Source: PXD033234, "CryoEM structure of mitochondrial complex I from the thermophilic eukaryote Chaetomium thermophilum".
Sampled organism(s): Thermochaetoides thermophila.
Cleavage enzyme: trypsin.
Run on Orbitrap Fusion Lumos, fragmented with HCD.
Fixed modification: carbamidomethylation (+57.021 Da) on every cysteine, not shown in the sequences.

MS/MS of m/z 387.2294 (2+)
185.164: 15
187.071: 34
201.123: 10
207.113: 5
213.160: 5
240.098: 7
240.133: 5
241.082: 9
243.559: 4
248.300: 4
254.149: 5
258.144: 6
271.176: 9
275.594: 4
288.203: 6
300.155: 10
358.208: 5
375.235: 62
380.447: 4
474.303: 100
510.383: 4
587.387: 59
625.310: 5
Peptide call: DALVSLR
Est. probability: 99%
Modified residues: none
Molecular formula: C33H60N10O11
Calculated mass: 772.4443 Da
Precursor error: -0.1 ppm
Share of listed intensity explained: 83%
Cleavages seen: 4 of 6
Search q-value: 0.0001
Protein: Sorting nexin MVP1 (CTHT_0072190, G0SFU7)
Protein positions: 595-601
Species: Chaetomium thermophilum
Observed mass: 772.444 Da
Ions assigned: internal-LV-28 at 185.164, b2 at 187.071, internal-SL at 201.123, internal-LV at 213.160, y2-17 at 271.176, y2 at 288.203, b3 at 300.155, y3-17 at 358.208, y3 at 375.235, y4 at 474.303, y5 at 587.387